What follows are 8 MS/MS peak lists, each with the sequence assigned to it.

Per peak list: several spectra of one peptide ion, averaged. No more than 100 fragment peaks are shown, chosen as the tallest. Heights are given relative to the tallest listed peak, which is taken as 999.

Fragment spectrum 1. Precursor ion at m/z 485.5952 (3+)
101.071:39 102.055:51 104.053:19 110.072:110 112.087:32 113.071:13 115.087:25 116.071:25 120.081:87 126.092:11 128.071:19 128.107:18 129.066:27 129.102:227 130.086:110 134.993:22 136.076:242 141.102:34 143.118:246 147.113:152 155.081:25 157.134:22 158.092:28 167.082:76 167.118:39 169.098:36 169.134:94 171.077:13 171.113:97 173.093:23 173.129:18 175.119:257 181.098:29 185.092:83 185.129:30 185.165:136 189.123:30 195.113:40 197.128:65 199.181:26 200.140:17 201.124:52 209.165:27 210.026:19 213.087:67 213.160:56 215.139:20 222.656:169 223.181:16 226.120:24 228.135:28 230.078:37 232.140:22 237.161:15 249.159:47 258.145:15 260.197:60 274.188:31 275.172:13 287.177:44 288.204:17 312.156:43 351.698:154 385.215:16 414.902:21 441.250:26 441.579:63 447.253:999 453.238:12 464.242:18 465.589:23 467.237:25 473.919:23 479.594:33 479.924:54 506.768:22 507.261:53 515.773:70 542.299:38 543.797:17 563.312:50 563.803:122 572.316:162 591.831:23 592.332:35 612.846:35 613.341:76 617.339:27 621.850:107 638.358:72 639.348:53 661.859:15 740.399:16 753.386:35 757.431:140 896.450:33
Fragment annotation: imm(E) at 102.06, imm(R-NH3) at 112.09, y1-NH3 at 158.09, y1 at 175.12, a2 at 185.09, b2 at 213.09, y3^2 at 222.66, y4^2 at 287.18, b3 at 312.16, y5^2 at 351.70, y10^3 at 414.90, y11^3 at 447.25, precursor-H2O^3 at 479.59, precursor-NH3^3 at 479.92, y8-H2O^2 at 506.77, y8-NH3^2 at 507.26, y8^2 at 515.77, y9-H2O^2 at 563.31, y9-NH3^2 at 563.80, y9^2 at 572.32, y10-H2O^2 at 612.85, y10-NH3^2 at 613.34, y10^2 at 621.85, b6 at 638.36, y11-NH3^2 at 661.86, b7 at 753.39
Rank 1: DPVIGRDEEIRR [99%]
Share of listed intensity explained: 46%

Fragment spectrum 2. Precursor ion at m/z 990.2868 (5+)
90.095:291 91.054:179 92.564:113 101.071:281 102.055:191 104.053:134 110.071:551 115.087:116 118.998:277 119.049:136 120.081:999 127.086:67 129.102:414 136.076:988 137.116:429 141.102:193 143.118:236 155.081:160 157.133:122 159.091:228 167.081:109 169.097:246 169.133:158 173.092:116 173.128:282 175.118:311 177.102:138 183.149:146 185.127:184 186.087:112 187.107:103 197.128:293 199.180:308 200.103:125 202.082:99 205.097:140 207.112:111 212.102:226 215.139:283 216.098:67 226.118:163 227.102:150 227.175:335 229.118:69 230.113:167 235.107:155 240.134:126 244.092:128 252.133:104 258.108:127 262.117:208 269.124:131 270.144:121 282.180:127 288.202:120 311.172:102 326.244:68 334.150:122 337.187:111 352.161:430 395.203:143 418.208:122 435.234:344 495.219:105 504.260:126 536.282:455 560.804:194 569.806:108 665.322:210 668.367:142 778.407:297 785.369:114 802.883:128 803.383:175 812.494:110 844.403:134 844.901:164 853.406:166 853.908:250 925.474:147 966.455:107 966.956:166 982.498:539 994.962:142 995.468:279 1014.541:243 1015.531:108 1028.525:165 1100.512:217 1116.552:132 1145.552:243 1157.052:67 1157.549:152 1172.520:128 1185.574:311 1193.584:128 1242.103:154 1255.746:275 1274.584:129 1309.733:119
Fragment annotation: imm(Q) at 101.07, imm(E) at 102.06, imm(H) at 110.07, imm(F) at 120.08, imm(Y) at 136.08, y1 at 175.12, a2 at 187.11, int GPN at 269.12, b3-H2O at 334.15, b3 at 352.16, y3-NH3 at 418.21, y3 at 435.23, int PEGPN at 495.22, y4 at 536.28, y5 at 665.32, y6 at 778.41, b14^2 at 802.88, b14^2 M+1 at 803.38, b15-H2O^2 at 844.40, y14^2 at 844.90, b15^2 at 853.41, b15^2 M+1 at 853.91, y7 at 925.47, b17^2 at 966.46, y16-H2O^2 at 966.96, y8 at 982.50, b18^2 at 994.96, b18^2 M+1 at 995.47, b20^2 at 1100.51, y9 at 1145.55, b21^2 at 1157.05, b21^2 M+1 at 1157.55, b22^2 at 1185.57, b23^2 at 1242.10
Rank 1: DVHPTHYGRVCPIETPEGPNIGLINSLSVYAQTNEYGFLETPYR [90%]
Share of listed intensity explained: 46%

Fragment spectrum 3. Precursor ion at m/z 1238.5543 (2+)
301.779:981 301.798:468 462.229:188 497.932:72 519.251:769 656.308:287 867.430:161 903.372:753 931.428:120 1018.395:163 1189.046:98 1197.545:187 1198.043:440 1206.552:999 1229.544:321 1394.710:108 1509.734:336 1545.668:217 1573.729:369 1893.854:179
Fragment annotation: y4 at 462.23, y5 at 519.25, y6 at 656.31, b8-CH4SO at 867.43, y8 at 903.37, b8 at 931.43, y9 at 1018.40, precursor-CH4SO^2 at 1206.55, precursor-H2O^2 at 1229.54, b13-CH4SO at 1394.71, b14-CH4SO at 1509.73, y14 at 1545.67, b14 at 1573.73, b17-CH4SO at 1893.85
Rank 1: EM(+15.99)EQAGLRPSLMVDC(+57.02)SHGNSNK [85%]
Share of listed intensity explained: 69%

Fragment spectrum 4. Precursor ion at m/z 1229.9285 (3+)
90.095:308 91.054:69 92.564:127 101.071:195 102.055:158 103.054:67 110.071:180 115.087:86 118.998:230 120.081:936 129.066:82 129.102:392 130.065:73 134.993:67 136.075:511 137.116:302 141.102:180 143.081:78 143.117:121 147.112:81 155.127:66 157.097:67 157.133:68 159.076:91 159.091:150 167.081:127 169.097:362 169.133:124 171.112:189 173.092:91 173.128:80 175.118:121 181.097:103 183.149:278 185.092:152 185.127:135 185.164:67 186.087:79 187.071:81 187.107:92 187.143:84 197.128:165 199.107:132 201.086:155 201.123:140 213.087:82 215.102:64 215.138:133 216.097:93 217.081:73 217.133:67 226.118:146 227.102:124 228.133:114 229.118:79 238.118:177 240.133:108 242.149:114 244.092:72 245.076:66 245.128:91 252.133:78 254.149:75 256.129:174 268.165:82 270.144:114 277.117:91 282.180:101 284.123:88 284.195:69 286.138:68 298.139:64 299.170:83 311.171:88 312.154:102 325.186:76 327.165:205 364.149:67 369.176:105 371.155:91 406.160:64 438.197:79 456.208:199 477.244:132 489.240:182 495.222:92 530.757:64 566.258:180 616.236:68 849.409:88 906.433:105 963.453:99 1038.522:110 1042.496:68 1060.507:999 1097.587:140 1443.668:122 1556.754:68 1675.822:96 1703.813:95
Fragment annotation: a1 at 102.06, imm(F) at 120.08, y1-H2O at 129.10, imm(Y) at 136.08, y1 at 147.11, a2 at 173.09, b2 at 201.09, y2-NH3 at 201.12, int PSA-H2O at 238.12, int VPG at 254.15, int PSA at 256.13, int VPGG at 311.17, int PSAA at 327.17, b3 at 364.15, int FEE at 406.16, int PSAAE at 456.21, y5 at 495.22, y12^2 at 530.76, y6 at 566.26, int PSAAEC(+57.02) at 616.24, y9 at 849.41, y10 at 906.43, y11 at 963.45, b8 at 1038.52, y12-H2O at 1042.50, y12 at 1060.51, b11 at 1443.67, b12 at 1556.75, a13 at 1675.82, b13 at 1703.81
Rank 1: EAYLYREIFEELFPLPSAAEC(+57.02)VPGGPSVACSSAK [90%]
Share of listed intensity explained: 41%

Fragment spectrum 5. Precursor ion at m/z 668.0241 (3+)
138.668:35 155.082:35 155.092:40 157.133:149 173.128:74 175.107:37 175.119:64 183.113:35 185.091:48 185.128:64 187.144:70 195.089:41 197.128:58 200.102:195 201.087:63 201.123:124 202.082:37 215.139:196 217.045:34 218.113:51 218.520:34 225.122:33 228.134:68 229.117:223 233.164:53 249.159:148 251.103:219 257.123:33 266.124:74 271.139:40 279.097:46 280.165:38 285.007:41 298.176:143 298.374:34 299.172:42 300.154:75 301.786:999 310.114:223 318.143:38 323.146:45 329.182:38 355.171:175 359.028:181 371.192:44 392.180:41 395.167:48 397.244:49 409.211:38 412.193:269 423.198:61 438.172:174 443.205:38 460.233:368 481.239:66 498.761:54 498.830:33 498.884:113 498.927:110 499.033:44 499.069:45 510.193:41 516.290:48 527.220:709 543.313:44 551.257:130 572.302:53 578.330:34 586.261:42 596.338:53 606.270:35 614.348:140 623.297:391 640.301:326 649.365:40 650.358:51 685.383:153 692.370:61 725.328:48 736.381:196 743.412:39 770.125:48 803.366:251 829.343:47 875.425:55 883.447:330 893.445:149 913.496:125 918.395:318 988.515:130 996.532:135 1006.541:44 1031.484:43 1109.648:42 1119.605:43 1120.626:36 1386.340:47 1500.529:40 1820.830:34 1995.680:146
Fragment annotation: y1 at 175.12, a2 at 215.14, b2-H2O at 225.12, int AIN at 299.17, int YPG at 318.14, y4-NH3 at 443.21, y4 at 460.23, y5-NH3 at 606.27, y5 at 623.30, b6 at 692.37, y6 at 736.38, b8-H2O at 875.43, y7 at 883.45, b8 at 893.45, b9-H2O at 988.52, y8 at 996.53, b9 at 1006.54, b10 at 1119.61, b10 M+1 at 1120.63
Rank 1: EIHQAINSLIFLYPGMR [99%]
Share of listed intensity explained: 22%

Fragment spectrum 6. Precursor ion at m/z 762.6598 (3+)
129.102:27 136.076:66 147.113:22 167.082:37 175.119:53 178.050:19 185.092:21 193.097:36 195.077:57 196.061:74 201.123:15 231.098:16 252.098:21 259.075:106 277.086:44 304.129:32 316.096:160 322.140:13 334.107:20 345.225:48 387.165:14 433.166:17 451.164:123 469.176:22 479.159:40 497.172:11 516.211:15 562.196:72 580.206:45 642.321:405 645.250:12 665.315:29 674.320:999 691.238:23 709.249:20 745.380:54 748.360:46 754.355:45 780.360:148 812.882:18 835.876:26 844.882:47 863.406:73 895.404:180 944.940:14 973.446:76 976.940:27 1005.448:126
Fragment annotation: imm(Y) at 136.08, y1 at 175.12, int LS at 201.12, int TE at 231.10, b2-H2O at 259.08, b2 at 277.09, int GYT-H2O at 304.13, b3-H2O at 316.10, int GYT at 322.14, b3 at 334.11, y3 at 345.23, int RDD at 387.17, b4-CH4SO at 433.17, a4 at 469.18, b4-H2O at 479.16, b4 at 497.17, b5-H2O at 580.21, y12-CH4SO^2 at 642.32, y12-H2O^2 at 665.32, y12^2 at 674.32, b6-H2O at 709.25, y14-CH4SO^2 at 748.36, y14^2 at 780.36, y15-CH4SO^2 at 812.88, y15-H2O^2 at 835.88, y15^2 at 844.88, y16-CH4SO^2 at 863.41, y16^2 at 895.40, y17-CH4SO^2 at 944.94, y18-CH4SO^2 at 973.45, y17^2 at 976.94, y18^2 at 1005.45
Rank 1: EM(+15.99)GYTEPDPRDDLSGM(+15.99)DVAR [90%]
Share of listed intensity explained: 82%

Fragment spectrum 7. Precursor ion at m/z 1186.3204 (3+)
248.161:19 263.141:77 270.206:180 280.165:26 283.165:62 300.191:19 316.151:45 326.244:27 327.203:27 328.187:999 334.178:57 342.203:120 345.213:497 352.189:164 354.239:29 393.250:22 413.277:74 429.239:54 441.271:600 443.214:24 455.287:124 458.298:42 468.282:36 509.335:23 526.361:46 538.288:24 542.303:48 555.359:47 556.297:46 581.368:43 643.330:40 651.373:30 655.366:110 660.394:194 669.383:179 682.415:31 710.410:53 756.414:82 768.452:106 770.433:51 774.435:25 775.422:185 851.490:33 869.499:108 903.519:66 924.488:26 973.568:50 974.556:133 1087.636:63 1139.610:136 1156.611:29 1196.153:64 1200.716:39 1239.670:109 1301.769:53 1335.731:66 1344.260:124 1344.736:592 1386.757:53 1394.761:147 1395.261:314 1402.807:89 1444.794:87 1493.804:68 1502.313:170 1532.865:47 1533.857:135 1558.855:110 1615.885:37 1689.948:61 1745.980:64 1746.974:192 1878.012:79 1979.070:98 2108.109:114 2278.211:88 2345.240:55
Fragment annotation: y2 at 248.16, a3 at 300.19, int DVT at 316.15, int VLL at 326.24, y3-H2O at 327.20, b3 at 328.19, int LLD at 342.20, y3 at 345.21, a4 at 413.28, int LDVT at 429.24, b4 at 441.27, int LLLD at 455.29, y4 at 458.30, int PLSLG at 468.28, int PLSLGI at 581.37, y6 at 660.39, b6 at 669.38, b7 at 768.45, y7 at 775.42, b8-H2O at 851.49, b8 at 869.50, y8 at 903.52, y9 at 974.56, y10 at 1087.64, y22^2 at 1139.61, y23^2 at 1196.15, y11 at 1200.72, y24^2 at 1239.67, y12 at 1301.77, y26-H2O^2 at 1335.73, y26^2 at 1344.74, y27-NH3^2 at 1386.76, y27^2 at 1395.26, y13 at 1402.81, y28^2 at 1444.79, y29-NH3^2 at 1493.80, y29^2 at 1502.31, y14 at 1533.86, y30^2 at 1558.86, y15-NH3 at 1615.89, y16 at 1689.95, y17 at 1746.97, y18 at 1878.01, y19 at 1979.07, y20 at 2108.11, y22 at 2278.21
Rank 1: DVLLLDVTPLSLGIETMGGVMTTLIAKN(+0.98)TTIPTK [99%]
Share of listed intensity explained: 78%

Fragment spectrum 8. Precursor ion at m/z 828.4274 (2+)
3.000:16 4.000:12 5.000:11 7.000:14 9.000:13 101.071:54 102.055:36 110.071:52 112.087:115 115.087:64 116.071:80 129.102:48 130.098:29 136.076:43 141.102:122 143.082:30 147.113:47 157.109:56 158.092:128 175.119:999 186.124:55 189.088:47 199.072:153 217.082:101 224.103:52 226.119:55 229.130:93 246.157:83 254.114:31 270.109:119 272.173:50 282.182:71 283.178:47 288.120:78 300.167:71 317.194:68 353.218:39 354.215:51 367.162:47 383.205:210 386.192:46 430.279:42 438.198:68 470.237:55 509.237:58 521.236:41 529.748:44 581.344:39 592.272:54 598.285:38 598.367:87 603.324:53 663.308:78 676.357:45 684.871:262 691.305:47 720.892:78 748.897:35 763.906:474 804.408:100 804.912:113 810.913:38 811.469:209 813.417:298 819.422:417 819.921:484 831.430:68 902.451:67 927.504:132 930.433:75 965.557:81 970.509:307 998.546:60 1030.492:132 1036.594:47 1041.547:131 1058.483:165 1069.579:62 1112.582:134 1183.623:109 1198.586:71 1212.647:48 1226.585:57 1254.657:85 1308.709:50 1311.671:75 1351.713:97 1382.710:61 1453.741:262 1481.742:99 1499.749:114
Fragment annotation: imm(Q) at 101.07, imm(R-NH3) at 112.09, y1-H2O at 157.11, y1-NH3 at 158.09, y1 at 175.12, y2-NH3 at 229.13, y2 at 246.16, int PAL at 282.18, y3-NH3 at 300.17, y3 at 317.19, int PALA at 353.22, y4 at 430.28, y6-NH3 at 581.34, y6 at 598.37, a8 at 663.31, b8 at 691.31, precursor-H2O^2 at 819.42, precursor-NH3^2 at 819.92, b11 at 930.43, y10 at 965.56, a12 at 1030.49, y11 at 1036.59, b12 at 1058.48, a14 at 1198.59, b14 at 1226.59, a17 at 1453.74, b17 at 1481.74
Rank 1: ESAPAAAAPAAQPALAAR with a sodium ion in place of a proton (+21.982 Da) (unlocalised) [90%]

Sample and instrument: organism=Escherichia coli. Fragment ions were generated by HCD.